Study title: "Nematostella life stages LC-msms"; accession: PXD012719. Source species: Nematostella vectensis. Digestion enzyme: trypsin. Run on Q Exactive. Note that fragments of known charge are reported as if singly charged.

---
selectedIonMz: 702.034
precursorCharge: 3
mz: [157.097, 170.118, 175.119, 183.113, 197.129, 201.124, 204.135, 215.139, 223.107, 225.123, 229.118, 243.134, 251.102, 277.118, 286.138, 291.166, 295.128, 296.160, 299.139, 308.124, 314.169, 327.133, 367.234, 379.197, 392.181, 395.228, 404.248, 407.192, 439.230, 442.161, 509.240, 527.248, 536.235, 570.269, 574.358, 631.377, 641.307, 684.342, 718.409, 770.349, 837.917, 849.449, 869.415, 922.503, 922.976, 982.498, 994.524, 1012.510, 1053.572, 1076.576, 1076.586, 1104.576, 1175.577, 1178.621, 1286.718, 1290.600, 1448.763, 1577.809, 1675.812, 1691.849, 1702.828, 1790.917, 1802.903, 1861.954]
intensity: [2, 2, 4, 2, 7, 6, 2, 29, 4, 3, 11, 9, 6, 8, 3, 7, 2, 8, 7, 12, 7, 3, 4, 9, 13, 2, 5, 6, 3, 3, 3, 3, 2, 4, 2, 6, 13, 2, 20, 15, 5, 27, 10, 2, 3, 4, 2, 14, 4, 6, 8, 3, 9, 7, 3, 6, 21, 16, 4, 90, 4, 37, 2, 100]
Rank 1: EIAVNENRPVLVEAMTYR
Chance of being right: 0.99
Chemical formula: C91H150N26O29S
Monoisotopic mass: 2103.0783 Da
Intensity explained: 64%
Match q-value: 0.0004
Protein match: 2-oxoisovalerate dehydrogenase subunit alpha (NEMVEDRAFT_v1g183894, A7RZV6)
Taxon: Nematostella vectensis
Neutral mass: 2103.080 Da
Labelled peaks: y1 175.119; y3 439.230; y4 570.269; y5 641.307; y6 770.349; y7 869.415; y8 982.498; y10 1178.621; y12 1448.763; y13 1577.809; y14 1691.849; y15 1790.917; y16 1861.954; b2 243.134; b3 314.169; y14-NH3++ 837.917; y16-NH3++ 922.976; b2-H2O 225.123; b3-H2O 296.160; b4-H2O 395.228; b10-H2O 1104.576; a2 215.139; internal PV 197.129; internal VE-CO 201.124; internal VE 229.118